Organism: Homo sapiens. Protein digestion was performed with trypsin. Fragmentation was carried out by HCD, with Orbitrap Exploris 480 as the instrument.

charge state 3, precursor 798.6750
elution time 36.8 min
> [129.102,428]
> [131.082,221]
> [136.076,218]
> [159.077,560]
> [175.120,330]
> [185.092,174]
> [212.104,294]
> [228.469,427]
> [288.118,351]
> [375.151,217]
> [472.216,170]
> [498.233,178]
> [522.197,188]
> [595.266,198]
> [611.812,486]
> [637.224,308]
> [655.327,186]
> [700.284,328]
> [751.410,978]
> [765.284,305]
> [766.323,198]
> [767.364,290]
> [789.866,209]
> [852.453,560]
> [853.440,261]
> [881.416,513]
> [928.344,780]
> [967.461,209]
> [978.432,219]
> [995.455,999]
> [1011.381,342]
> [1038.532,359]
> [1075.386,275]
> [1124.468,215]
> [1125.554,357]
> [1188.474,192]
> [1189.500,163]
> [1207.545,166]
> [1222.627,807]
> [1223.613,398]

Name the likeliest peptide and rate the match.
YRTTSSANNPNLM(ox)YQDECDR, probability 0.99

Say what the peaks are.
131.082 internal SA-CO | 136.076 imm Y | 159.077 internal SA | 175.120 y1 | 212.104 internal NP | 375.151 y3-H2O | 498.233 b9^2 | 522.197 y4 | 595.266 b11-NH3^2 | 637.224 y5 | 700.284 y11^2 | 765.284 y6 | 767.364 b7 | 881.416 b8 | 928.344 y7 | 967.461 a9 | 978.432 b9-NH3 | 995.455 b9 | 1011.381 y8-CH4SO | 1075.386 y8 | 1124.468 y9-CH4SO | 1188.474 y9